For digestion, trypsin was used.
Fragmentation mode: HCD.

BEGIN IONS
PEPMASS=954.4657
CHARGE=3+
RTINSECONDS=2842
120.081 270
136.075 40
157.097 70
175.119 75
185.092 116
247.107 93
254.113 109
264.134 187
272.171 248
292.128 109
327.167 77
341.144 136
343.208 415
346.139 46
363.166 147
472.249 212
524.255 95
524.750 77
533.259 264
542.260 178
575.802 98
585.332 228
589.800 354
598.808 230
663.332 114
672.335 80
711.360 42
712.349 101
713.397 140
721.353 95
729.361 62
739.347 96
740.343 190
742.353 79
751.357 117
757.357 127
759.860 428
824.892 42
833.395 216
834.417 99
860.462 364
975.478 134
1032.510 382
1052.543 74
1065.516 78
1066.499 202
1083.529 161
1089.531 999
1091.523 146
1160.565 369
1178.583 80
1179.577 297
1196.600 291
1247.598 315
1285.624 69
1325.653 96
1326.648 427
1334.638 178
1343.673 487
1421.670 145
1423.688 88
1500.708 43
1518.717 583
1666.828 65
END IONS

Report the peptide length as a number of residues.
It has 27 residues.

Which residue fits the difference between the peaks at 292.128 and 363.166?
Between the peaks lies a gap of 71.038, matching alanine (A), for which the residue mass is 71.037.

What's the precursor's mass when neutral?
Applying (m/z − 1.00728) × 3 yields 2860.375 Da.

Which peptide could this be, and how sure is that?
QYALSGHPTQIFPSSSAGGDFQLEAPR - almost certain, 99%

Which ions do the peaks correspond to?
120.081 Imm-F, 136.075 Imm-Y, 157.097 internal PS-CO, 175.119 y1+, 185.092 internal PS, 264.134 a2+, 272.171 y2+, 292.128 b2+, 327.167 internal PTQ, 343.208 y3+, 346.139 b3-NH3+, 363.166 b3+, 472.249 y4+, 533.259 b10-H2O++, 542.260 b10++, 585.332 y5+, 589.800 b11-H2O++, 598.808 b11++, 663.332 b12-H2O++, 672.335 b12++, 712.349 b13-NH3++, 713.397 y6+, 729.361 a7+, 739.347 b7-H2O+, 740.343 b7-NH3+, 751.357 y15-NH3++, 757.357 b7+, 759.860 y15++, 824.892 y16-NH3++, 833.395 y16++, 860.462 y7+, 975.478 y8+, 1032.510 y9+, 1065.516 b10-H2O+, 1066.499 b10-NH3+, 1083.529 b10+, 1089.531 y10+, 1160.565 y11+, 1178.583 b11-H2O+, 1179.577 b11-NH3+, 1196.600 b11+, 1247.598 y12+, 1285.624 y25++, 1325.653 b12-H2O+, 1326.648 b12-NH3+, 1334.638 y13+, 1343.673 b12+, 1421.670 y14+, 1423.688 b13-NH3+, 1500.708 y15-H2O+, 1518.717 y15+

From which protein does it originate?
Zinc finger protein 169 (ZNF169, Q14929), residues 109 to 135.